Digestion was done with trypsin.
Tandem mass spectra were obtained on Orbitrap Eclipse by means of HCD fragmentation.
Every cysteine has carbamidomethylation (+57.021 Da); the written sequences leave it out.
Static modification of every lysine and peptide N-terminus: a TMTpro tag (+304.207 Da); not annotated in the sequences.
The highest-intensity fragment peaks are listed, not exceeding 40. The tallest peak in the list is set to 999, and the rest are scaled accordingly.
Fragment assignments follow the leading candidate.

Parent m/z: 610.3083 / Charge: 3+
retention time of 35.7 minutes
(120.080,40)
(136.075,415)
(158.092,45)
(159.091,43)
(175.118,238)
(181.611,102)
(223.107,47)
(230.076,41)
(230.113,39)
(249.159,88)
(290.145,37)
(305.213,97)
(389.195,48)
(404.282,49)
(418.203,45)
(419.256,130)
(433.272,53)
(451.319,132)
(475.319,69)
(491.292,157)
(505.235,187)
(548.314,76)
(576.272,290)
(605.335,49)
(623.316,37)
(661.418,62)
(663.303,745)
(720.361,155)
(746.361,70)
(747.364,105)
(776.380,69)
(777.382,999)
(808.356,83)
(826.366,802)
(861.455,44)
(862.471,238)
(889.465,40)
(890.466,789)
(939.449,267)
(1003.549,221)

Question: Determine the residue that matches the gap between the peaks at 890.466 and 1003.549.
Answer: For a gap of 113.083, the match is leucine or isoleucine (L/I), with residue mass 113.084.

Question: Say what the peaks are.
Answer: [(175.118, "y1 +R"), (290.145, "y2 +D"), (418.203, "y3 +Q"), (505.235, "y4 +S"), (576.272, "y5 +A"), (663.303, "y6 +S"), (826.366, "y7 +Y"), (939.449, "y8 +L"), (491.292, "b1 +W"), (548.314, "b2 +G"), (605.335, "b3 +G"), (720.361, "b4 +D"), (777.382, "b5 +G"), (890.466, "b6 +L"), (1003.549, "b7 +L"), (158.092, "y1-NH3"), (808.356, "y7-H2O"), (862.471, "a6"), (230.076, "GGD internal"), (136.075, "immonium Y"), (159.091, "immonium W"), (305.213, "cleaved tag")]

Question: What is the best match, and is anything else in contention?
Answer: WGGDGLLYSASQDR, 0.99

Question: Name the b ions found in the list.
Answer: b1, b2, b3, b4, b5, b6 and b7.

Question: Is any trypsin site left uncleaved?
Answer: None present.

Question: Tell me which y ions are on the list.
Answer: y1, y2, y3, y4, y5, y6, y7 and y8.

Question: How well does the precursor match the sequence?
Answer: Using the theoretical m/z of 610.3098, one obtains an error of -2.5 ppm.